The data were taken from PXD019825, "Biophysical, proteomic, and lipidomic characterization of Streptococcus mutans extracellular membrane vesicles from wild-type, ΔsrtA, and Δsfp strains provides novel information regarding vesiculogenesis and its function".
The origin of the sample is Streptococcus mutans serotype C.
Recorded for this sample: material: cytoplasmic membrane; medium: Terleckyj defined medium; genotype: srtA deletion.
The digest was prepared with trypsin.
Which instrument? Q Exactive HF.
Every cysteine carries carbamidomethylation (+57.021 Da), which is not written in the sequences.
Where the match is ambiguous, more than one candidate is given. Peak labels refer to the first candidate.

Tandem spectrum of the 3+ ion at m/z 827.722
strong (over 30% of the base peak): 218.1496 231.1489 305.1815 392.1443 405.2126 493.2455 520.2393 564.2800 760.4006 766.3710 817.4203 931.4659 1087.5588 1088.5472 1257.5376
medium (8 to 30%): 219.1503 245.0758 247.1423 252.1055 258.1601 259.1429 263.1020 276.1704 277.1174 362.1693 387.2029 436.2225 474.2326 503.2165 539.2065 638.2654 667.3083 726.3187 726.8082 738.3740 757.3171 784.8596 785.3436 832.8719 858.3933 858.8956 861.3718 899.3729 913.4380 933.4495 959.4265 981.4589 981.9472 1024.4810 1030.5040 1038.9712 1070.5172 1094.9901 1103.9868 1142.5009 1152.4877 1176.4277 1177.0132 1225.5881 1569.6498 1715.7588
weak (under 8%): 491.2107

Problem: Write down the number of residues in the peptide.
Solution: The peptide is 23 residues long.

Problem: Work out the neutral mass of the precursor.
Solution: 2480.144 Da. Working: subtract the proton mass 1.00728 from the m/z, then multiply by 3.

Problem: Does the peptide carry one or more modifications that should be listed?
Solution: Modified: yes (deamidation on N10).

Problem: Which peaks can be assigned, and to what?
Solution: 218.1496 y2 +AK; 305.1815 y3 +S; 436.2225 y4 +M; 493.2455 y5 +G; 564.2800 y6 +A; 760.4006 y8 +PV; 817.4203 y9 +G; 931.4659 y10 +N; 1087.5588 y12 +GV; 784.8596 y16^2; 1715.7588 y17 +F; 858.3933 y17^2; 981.4589 y19^2 +FV; 1038.9712 y20^2 +D; 276.1704 b2 +KF; 405.2126 b3 +E; 520.2393 b4 +D; 667.3083 b5 +F; 766.3710 b6 +V; 913.4380 b7 +F; 1142.5009 b9 +ND; 1257.5376 b10 +N(+0.98); 726.3187 b12^2 +HG; 832.8719 b14^2 +VN; 861.3718 b15^2 +G; 1070.5172 y12-NH3; 1094.9901 y21-NH3^2; 258.1601 b2-H2O; 259.1429 b2-NH3; 387.2029 b3-H2O; 503.2165 b4-NH3; 252.1055 b4-NH3^2; 219.1503 int. FV-CO; 245.0758 int. ED; 247.1423 int. FV; 263.1020 int. DF; 277.1174 int. FE; 362.1693 int. DFV; 392.1443 int. FED; 491.2107 int. EDFV

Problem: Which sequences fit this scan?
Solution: KFEDFVFNDN(+0.98)HGVNGPVAGMSAK - 90% / KFEDFVFN(+0.98)DNHGVNGPVAGMSAK - 5%
The peaks do not settle the modification site.

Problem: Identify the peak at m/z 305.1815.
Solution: m/z 305.1815 is due to y3, that is, the last 3 residues (SAK), charge 1+.

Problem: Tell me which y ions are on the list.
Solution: y2, y3, y4, y5, y6, y8, y9, y10, y12, y16, y17, y19 and y20.